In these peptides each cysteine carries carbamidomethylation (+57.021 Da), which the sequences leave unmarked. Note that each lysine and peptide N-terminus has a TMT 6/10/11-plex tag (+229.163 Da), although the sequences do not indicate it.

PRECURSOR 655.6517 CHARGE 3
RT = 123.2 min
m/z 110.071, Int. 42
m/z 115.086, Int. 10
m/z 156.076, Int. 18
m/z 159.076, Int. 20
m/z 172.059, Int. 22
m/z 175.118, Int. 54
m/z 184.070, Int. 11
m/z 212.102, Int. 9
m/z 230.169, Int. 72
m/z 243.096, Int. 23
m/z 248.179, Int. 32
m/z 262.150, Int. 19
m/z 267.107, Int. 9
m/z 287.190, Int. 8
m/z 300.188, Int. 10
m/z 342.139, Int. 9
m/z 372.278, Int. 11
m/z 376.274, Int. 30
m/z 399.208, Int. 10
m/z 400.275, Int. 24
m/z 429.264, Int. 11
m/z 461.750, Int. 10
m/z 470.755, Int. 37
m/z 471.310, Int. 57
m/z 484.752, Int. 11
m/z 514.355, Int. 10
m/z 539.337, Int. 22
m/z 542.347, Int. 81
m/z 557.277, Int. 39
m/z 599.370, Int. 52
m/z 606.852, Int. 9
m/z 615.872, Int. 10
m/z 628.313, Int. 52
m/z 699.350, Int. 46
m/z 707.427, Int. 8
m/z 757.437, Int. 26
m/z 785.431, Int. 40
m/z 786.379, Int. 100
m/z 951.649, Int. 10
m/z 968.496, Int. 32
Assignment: GLAAGGEGS(ph)GLSAASAHSR (secure)
Calculated mass: 1963.9316 Da; Explained intensity: 72%; Bond coverage: 13 of 18; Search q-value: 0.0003; Species: Chlamydomonas reinhardtii; Measured neutral mass: 1963.933 Da; Residues whose order the peaks leave open: G6-E7, G8-L11, S15-A16
Assigned peaks:
m/z 110.071, Int. 42 [imm(H)]
m/z 115.086, Int. 10 [n/a]
m/z 156.076, Int. 18 [n/a]
m/z 159.076, Int. 20 [int(SA)]
m/z 172.059, Int. 22 [n/a]
m/z 175.118, Int. 54 [y1]
m/z 184.070, Int. 11 [n/a]
m/z 212.102, Int. 9 [n/a]
m/z 230.169, Int. 72 [whole tag]
m/z 243.096, Int. 23 [n/a]
m/z 248.179, Int. 32 [n/a]
m/z 262.150, Int. 19 [y2]
m/z 267.107, Int. 9 [n/a]
m/z 287.190, Int. 8 [b1]
m/z 300.188, Int. 10 [n/a]
m/z 342.139, Int. 9 [n/a]
m/z 372.278, Int. 11 [a2]
m/z 376.274, Int. 30 [n/a]
m/z 399.208, Int. 10 [y3]
m/z 400.275, Int. 24 [b2]
m/z 429.264, Int. 11 [n/a]
m/z 461.750, Int. 10 [n/a]
m/z 470.755, Int. 37 [n/a]
m/z 471.310, Int. 57 [b3]
m/z 484.752, Int. 11 [n/a]
m/z 514.355, Int. 10 [a4]
m/z 539.337, Int. 22 [n/a]
m/z 542.347, Int. 81 [b4]
m/z 557.277, Int. 39 [y5]
m/z 599.370, Int. 52 [b5]
m/z 606.852, Int. 9 [n/a]
m/z 615.872, Int. 10 [n/a]
m/z 628.313, Int. 52 [y6]
m/z 699.350, Int. 46 [y7]
m/z 707.427, Int. 8 [n/a]
m/z 757.437, Int. 26 [a7]
m/z 785.431, Int. 40 [b7]
m/z 786.379, Int. 100 [y8]
m/z 951.649, Int. 10 [n/a]
m/z 968.496, Int. 32 [b10-H3PO4]

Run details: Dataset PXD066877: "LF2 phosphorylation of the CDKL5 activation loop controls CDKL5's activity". The sample derives from Chlamydomonas reinhardtii. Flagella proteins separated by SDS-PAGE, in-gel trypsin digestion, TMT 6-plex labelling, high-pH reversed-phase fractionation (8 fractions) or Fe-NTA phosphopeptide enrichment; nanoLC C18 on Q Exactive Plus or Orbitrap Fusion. Experimental condition: method: TMT 6-plex, Q Exactive Plus. Digestion protease: trypsin. Which fragmentation method? HCD.